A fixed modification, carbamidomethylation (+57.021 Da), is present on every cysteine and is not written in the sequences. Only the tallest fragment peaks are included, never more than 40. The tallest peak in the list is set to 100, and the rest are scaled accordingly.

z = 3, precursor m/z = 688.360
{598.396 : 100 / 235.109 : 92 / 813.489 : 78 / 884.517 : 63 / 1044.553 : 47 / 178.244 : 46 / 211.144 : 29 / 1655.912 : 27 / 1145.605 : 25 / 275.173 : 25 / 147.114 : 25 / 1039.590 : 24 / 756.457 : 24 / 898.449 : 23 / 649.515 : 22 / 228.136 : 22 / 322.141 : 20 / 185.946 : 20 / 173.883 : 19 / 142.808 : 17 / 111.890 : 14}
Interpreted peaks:
y(1) +K: 147.11
y(2) +Q: 275.17
y(5) +PLL: 598.40
y(7) +SA: 756.46
y(8) +G: 813.49
y(9) +A: 884.52
y(10) +C: 1044.55
y(11) +T: 1145.61
a(2): 235.11
PL internal: 211.14
GGL internal: 228.14
Interpretation: DFGGLMLLATCAGSAPLLQK
P(correct): 0.90
Theoretical neutral mass: 2062.0591 Da
Share of listed intensity explained: 69%
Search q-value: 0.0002
Source protein: Probable coatomer subunit beta' (copb-2, Q20168)
Position in protein: 694-713
Species: Caenorhabditis elegans
Neutral mass: 2062.058 Da

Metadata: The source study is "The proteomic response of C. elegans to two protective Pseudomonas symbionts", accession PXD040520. Species of origin: Caenorhabditis elegans. Recorded for this sample: material: whole body; genotype: wild type; treatment: Pseudomonas lurida MYb11; time: 12 h post L4 (young adult); medium: peptone-free medium plates. Proteolysis: trypsin. Measured on Orbitrap Fusion Lumos (HCD).